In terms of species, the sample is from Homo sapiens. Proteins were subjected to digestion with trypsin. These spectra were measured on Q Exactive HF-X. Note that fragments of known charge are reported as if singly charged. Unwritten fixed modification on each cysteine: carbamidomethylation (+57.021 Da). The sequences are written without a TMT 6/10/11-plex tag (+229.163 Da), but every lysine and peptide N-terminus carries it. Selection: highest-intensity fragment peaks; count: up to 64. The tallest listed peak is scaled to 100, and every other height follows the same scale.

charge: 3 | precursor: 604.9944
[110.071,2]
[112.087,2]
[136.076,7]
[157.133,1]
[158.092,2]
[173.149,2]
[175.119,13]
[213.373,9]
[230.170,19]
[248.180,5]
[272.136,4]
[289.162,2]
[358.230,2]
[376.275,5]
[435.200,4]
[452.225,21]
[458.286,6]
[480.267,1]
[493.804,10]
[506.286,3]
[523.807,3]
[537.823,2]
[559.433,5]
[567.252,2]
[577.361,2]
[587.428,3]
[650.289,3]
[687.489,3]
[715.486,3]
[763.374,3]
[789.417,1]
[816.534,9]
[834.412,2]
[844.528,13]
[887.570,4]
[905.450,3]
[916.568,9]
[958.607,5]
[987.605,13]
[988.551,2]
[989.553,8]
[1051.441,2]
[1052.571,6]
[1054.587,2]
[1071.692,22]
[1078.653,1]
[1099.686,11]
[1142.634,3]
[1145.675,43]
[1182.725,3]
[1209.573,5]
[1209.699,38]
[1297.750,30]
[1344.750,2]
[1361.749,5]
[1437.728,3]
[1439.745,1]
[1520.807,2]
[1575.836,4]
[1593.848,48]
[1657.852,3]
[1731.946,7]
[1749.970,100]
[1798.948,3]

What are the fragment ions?
  1297.750 b8-CH4SO
  1071.692 a6
  452.225 y3
  230.170 intact tag
  844.528 b3
  175.119 y1
  1099.686 b6
  493.804 b5^2
  816.534 a3
  136.076 immonium Y
  458.286 b4^2
  559.433 a1
  1361.749 b8
  435.200 y3-NH3
  272.136 y2-NH3
  763.374 y6-CH4SO
  650.289 y5-CH4SO
  587.428 b1
  687.489 a2
  715.486 b2
  1182.725 b7-CH4SO
  905.450 y8-CH4SO
  567.252 y4
  834.412 y7-CH4SO
  158.092 y1-NH3
  112.087 immonium R-NH3
  289.162 y2

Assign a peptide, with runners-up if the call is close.
KQEAAIM[+15.9949]DYNR
Chance of being right: 0.99
Close rivals: nothing close

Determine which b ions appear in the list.
b1, b2, b3, b4, b5, b6 and b8.

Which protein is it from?
Laminin subunit gamma-1 (LAMC1, P11047), residues 1567 to 1577.

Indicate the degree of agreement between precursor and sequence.
theoretical_mz=604.9941; error=+0.4 ppm.

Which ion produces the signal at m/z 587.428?
The m/z 587.428 peak is b1, meaning the first residue (K), charge 1+.